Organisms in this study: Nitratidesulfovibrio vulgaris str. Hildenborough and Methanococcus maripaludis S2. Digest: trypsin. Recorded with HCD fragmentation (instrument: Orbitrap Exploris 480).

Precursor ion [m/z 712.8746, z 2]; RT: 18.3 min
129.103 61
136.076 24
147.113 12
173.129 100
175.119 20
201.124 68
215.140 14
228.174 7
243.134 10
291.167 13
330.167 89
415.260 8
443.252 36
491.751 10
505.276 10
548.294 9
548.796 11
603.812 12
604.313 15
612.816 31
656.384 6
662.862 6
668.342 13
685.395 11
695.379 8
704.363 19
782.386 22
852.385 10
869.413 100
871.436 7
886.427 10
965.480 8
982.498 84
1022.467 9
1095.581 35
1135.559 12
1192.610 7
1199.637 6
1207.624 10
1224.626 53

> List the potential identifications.
TVEIISNYSKDR
Match probability: 0.99
Next best: none found

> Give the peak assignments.
a2 (173.129); y7 (869.413); b3 (330.167); y8 (982.498); b2 (201.124); y10 (1224.626); b4 (443.252); y9 (1095.581); y10++ (612.816); Imm-Y (136.076); y6 (782.386); y1 (175.119); prec-NH3++ (704.363); y10-H2O++ isotope (604.313); int. EI-CO (215.140); y5 (668.342); y10-H2O++ (603.812); y9++ isotope (548.796); y7-NH3 (852.385); y4 (505.276); y8++ (491.751); int. EI (243.134); y9++ (548.294); y8-NH3 (965.480)

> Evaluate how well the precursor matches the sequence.
The calculated m/z equals 712.8726; accordingly, the error equals +2.8 ppm.

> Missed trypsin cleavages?
It contains 1, located after K10.

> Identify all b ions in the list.
b2, b3 and b4.